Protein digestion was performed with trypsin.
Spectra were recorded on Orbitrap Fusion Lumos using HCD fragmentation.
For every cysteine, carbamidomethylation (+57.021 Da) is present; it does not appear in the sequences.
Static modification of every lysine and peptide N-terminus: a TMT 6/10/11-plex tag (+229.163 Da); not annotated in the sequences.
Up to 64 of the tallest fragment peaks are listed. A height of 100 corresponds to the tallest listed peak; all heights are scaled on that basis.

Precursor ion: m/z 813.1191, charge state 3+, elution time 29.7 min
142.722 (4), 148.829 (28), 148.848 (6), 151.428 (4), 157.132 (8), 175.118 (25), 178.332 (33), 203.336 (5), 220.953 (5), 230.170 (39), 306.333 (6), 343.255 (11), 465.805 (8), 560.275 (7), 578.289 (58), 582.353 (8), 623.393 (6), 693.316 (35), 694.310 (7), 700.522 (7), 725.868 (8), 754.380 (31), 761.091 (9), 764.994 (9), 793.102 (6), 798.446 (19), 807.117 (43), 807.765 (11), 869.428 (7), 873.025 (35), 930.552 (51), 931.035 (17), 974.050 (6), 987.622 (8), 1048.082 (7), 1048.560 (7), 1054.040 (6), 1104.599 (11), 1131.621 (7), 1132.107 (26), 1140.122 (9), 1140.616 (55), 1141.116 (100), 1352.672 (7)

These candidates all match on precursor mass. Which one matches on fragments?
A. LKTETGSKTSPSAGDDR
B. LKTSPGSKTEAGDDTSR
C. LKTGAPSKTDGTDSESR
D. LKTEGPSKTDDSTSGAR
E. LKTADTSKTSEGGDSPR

D fits best.

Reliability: 0.99
Ions assigned: 175.118 is y(1); 230.170 is intact tag; 343.255 is b(1); 465.805 is b(4)^2+; 560.275 is y(6)-H2O; 578.289 is y(6); 693.316 is y(7); 700.522 is b(2); 725.868 is y(12)^2+; 754.380 is y(13)^2+; 764.994 is b(8)^2+; 807.117 is precursor-H2O^3+; 869.428 is y(15)^2+; 873.025 is b(10)^2+; 930.552 is b(11)^2+; 974.050 is b(12)^2+; 987.622 is b(5); 1132.107 is b(16)^2+